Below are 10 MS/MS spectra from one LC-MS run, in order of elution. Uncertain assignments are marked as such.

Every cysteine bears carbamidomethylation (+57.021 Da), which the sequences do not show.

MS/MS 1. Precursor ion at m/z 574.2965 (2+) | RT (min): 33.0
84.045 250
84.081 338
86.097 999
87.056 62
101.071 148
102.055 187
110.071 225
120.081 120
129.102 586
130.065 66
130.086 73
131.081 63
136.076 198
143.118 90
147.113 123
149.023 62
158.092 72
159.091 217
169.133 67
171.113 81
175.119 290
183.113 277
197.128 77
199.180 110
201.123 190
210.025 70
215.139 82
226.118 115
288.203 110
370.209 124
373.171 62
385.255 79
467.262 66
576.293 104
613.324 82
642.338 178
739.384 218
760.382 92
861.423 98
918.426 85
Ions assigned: none
First choice: no peptide assigned
Neutral mass: 1146.578 Da

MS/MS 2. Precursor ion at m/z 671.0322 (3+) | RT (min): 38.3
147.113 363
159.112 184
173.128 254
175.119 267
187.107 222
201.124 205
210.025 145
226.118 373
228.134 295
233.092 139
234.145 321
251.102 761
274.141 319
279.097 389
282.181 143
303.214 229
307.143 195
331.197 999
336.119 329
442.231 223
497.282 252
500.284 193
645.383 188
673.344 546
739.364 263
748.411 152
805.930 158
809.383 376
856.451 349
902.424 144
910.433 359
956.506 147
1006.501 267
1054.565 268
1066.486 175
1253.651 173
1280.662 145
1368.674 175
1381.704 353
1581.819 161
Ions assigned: 147.113 [y1]; 234.145 [y2]; 331.197 [y3]; 748.411 [y14^2+]; 805.930 [y15^2+]; 856.451 [y16^2+]; 956.506 [y18^2+]; 187.107 [b2]; 442.231 [y4-NH3]; 282.181 [b3-H2O]; 159.112 [a2]
First choice: VSITDESGRPVLAQVQPSK (90%)
Neutral mass: 2010.075 Da; Residues whose order the peaks leave open: E6-Q16

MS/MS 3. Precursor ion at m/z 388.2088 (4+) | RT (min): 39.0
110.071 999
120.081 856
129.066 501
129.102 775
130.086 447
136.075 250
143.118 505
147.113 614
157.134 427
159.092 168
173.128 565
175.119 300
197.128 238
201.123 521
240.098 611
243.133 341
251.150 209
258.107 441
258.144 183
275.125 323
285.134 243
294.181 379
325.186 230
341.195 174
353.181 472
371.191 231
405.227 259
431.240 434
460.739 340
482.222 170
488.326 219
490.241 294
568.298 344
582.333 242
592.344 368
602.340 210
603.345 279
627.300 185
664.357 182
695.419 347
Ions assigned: 147.113 [y1]; 294.181 [y2]; 431.240 [y3]; 568.298 [y4]; 341.195 [y5^2+]; 405.227 [y7^2+]; 258.107 [b2]; 371.191 [b3]; 129.102 [y1-H2O]; 130.086 [y1-NH3]; 664.357 [y5-NH3]; 460.739 [y8-NH3^2+]; 240.098 [b2-H2O]; 353.181 [b3-H2O]; 482.222 [b4-H2O]; 129.066 [internal-GA]; 243.133 [internal-LE]; 251.150 [internal-LH]; 275.125 [internal-HH]; 285.134 [internal-HF]; 110.071 [imm. H]; 120.081 [imm. F]
First choice: EQLELQGALHHFK (99%)
Neutral mass: 1548.806 Da; Residues whose order the peaks leave open: E1-Q2, E4-Q6, G7-A8

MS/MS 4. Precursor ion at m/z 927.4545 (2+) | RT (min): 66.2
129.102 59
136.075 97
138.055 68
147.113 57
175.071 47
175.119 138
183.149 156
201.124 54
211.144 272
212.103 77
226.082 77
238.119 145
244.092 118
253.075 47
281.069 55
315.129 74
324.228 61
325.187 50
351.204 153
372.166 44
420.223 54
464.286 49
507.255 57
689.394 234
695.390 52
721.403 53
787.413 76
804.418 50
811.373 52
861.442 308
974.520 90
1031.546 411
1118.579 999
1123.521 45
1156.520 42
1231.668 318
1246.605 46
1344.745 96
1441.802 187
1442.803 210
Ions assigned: none
First choice: unknown
Neutral mass: 1852.894 Da

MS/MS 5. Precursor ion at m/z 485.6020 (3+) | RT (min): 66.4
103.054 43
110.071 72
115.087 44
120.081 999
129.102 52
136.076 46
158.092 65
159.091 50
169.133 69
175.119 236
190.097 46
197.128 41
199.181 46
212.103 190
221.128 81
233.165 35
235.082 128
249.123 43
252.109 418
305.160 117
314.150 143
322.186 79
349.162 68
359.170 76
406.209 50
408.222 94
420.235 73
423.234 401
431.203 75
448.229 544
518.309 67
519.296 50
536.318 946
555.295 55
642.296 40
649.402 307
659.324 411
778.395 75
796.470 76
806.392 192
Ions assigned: none
First choice: none found
Neutral mass: 1453.784 Da

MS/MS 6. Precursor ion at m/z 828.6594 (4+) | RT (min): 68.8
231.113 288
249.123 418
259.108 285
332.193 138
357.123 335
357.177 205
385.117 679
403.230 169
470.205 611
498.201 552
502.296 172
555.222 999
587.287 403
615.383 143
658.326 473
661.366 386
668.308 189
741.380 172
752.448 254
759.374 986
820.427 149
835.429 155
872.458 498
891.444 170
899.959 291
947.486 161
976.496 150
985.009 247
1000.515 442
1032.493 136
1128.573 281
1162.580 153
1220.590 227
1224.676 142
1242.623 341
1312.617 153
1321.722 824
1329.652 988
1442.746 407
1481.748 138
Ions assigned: 332.193 [y3]; 403.230 [y4]; 502.296 [y5]; 615.383 [y6]; 752.448 [y7]; 1224.676 [y12]; 1321.722 [y13]; 661.366 [y13^2+]; 1481.748 [y14]; 741.380 [y14^2+]; 259.108 [b2-H2O]; 249.123 [a2]; 357.177 [internal-VDAA]
First choice: EFGSPQGVSLHSVDAAFTCPGSSQLHIVAGQK (90%)
Neutral mass: 3310.608 Da; Residues whose order the peaks leave open: E1-T18, G21-L25, G30-K32

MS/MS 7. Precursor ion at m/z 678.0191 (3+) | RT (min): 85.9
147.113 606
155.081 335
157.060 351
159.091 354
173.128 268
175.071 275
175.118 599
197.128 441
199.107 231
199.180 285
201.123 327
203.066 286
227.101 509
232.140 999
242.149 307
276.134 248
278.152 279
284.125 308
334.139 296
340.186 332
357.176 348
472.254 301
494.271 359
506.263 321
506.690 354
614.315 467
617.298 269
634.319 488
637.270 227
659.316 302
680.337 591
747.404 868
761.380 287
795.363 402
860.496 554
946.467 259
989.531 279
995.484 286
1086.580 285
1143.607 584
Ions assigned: 147.113 [y1]; 278.152 [y2]; 506.263 [y4]; 634.319 [y5]; 747.404 [y6]; 860.496 [y7]; 989.531 [y8]; 1086.580 [y9]; 1143.607 [y10]; 203.066 [b2]; 614.315 [b6]; 761.380 [b7]; 946.467 [b9]; 617.298 [y5-NH3]; 175.071 [a2]; 284.125 [internal-GPE]; 340.186 [internal-PEL]; 357.176 [internal-LQD]; 472.254 [internal-PVFQ]
First choice: SDSKPVFQGPELLQDLMK (99%)
Neutral mass: 2031.035 Da; Residues whose order the peaks leave open: S1-D2, S3-V6, D15-L16

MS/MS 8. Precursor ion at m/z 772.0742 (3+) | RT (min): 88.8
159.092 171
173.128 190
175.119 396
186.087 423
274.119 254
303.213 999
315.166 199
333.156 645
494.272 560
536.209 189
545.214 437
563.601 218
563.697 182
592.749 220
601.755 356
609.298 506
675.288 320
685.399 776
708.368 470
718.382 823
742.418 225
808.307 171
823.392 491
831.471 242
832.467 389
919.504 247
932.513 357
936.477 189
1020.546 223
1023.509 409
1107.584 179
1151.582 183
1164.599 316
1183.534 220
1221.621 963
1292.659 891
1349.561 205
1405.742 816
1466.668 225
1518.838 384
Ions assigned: none
First choice: unknown
Neutral mass: 2313.201 Da
Some peaks fit a peptide that may have been co-isolated: NAFFSNIILAGGSTSFPGLDKR/3 at m/z 771.41, with 175.119 [y1]; 186.087 [b2]; 303.213 [y2]; 333.156 [b3]; 685.399 [y6]; 832.467 [y7]; 919.504 [y8]; 1020.546 [b9]; 1107.584 [y10]; 1164.599 [y11]; 1221.621 [y12]; 1292.659 [b13]; 1405.742 [y14]

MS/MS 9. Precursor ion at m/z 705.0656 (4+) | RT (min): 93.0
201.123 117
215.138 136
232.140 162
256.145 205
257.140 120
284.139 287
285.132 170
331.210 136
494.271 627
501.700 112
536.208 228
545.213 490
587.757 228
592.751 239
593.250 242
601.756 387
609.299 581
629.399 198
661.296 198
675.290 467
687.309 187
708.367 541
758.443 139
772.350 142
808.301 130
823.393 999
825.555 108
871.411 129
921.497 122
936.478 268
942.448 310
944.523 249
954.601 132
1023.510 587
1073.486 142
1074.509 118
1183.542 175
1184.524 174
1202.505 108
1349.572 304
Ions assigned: none
First choice: unknown
Neutral mass: 2816.233 Da
Some peaks fit a peptide that may have been co-isolated: YMHSGPVVAMVWEGLNVVK/3 at m/z 706.03, with 629.399 [y6]; 758.443 [y7]; 772.350 [b7]; 871.411 [b8]; 942.448 [b9]; 944.523 [y8]; 1073.486 [b10]

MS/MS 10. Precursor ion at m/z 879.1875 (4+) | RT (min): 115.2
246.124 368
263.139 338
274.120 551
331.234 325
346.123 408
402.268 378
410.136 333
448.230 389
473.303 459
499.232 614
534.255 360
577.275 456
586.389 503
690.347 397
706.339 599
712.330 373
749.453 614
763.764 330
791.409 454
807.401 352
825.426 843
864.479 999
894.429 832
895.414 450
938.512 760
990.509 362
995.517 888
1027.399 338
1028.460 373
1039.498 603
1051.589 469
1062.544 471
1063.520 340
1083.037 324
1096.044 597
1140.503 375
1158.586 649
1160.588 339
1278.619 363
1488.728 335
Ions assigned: none
First choice: unidentified
Neutral mass: 3512.721 Da

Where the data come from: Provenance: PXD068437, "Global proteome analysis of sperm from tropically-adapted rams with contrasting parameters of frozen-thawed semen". Sample source (organism): Ovis aries. Label-free shotgun proteomics of sperm from tropically adapted hair rams classified as high or low semen freezability based on the loss of post-thaw motility. Each ram contributed two pooled sperm samples, from odd- and even-numbered collection days, each run in technical duplicate. The aim was to find proteins linked to sperm cryotolerance. Proteolysis: trypsin. The experiment used Q Exactive Plus as its mass spectrometer.